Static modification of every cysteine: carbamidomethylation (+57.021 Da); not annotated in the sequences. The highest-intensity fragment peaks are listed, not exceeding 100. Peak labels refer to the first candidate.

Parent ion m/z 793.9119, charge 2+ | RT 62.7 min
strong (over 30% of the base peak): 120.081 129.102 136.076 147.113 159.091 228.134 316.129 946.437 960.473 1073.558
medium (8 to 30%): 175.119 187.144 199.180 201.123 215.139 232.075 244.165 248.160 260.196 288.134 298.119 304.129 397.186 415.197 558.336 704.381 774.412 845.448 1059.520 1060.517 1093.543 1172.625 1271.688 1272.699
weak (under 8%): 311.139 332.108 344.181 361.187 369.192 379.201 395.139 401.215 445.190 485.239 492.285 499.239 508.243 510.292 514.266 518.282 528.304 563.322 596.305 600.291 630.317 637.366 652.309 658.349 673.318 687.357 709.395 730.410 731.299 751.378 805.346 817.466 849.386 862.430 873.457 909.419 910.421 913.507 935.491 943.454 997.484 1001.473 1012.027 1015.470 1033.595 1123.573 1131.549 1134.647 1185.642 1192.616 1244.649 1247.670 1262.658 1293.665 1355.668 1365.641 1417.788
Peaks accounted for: y(1) (175.119), y(5) (558.336), y(7) (774.412), y(8) (845.448), y(9) (960.473), y(10) (1073.558), y(11) (1172.625), y(12) (1271.688), b(2) (316.129), b(3) (415.197), b(4) (514.266), y(9)-NH3 (943.454), b(2)-H2O (298.119), b(3)-H2O (397.186), a(2) (288.134), immonium W (159.091), y(12) 13C (1272.699)
Best hit: EWVVIDATDQVVGR, confident
PTMs: none
Calculated mass: 1585.8100 Da
Precursor mass error: -0.5 ppm
Backbone bonds with an ion: 8 of 13

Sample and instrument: Protease used: trypsin. The instrument was Q Exactive HF.